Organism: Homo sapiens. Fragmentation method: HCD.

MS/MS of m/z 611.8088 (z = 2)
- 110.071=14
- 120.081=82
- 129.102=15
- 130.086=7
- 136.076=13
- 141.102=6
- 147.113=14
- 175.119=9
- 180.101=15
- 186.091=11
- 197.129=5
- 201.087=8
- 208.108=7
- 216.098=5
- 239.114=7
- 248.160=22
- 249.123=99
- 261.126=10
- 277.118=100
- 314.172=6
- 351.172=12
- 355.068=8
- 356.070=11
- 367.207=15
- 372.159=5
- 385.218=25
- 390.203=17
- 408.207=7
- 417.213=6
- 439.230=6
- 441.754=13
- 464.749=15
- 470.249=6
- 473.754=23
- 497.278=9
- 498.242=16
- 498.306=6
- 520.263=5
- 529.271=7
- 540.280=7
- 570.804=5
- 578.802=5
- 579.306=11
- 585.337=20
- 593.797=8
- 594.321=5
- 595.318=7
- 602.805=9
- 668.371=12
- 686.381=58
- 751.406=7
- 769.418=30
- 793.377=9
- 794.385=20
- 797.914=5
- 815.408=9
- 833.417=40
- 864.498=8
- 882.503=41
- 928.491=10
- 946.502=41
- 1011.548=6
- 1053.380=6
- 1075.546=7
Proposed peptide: FELM[+15.9949]TSLHTK
Probability correct: 0.99
Modified residues: oxidation on M4 | Formula: C54H87N13O17S | Calculated monoisotopic mass: 1221.6064 Da | Precursor mass error: -2.7 ppm | Matched intensity: 75% | Protein match: Proteasome activator complex subunit 1 (PSME1, Q06323) | Residues: 157-166 | Protein's organism: Homo sapiens | Observed mass: 1221.603 Da | Order taken from the database: none
Peak annotations:
* 110.07 = Imm-H
* 120.08 = Imm-F
* 129.10 = y1-H2O
* 130.09 = y1-NH3
* 147.11 = y1
* 239.11 = int(HT)
* 248.16 = y2
* 249.12 = a2
* 261.13 = int(LM[+15.9949])
* 277.12 = b2
* 367.21 = y3-H2O
* 385.22 = y3
* 390.20 = b3
* 408.21 = y7-H2O^2
* 417.21 = y7^2
* 439.23 = int(TSLH)
* 441.75 = y8-CH4SO^2
* 464.75 = y8-H2O^2
* 473.75 = y8^2
* 498.31 = y4
* 529.27 = y9-H2O^2
* 585.34 = y5
* 602.81 = prec-H2O^2
* 668.37 = y6-H2O
* 686.38 = y6
* 769.42 = y7-CH4SO
* 815.41 = y7-H2O
* 833.42 = y7
* 882.50 = y8-CH4SO
* 928.49 = y8-H2O
* 946.50 = y8
* 1011.55 = y9-CH4SO
* 1075.55 = y9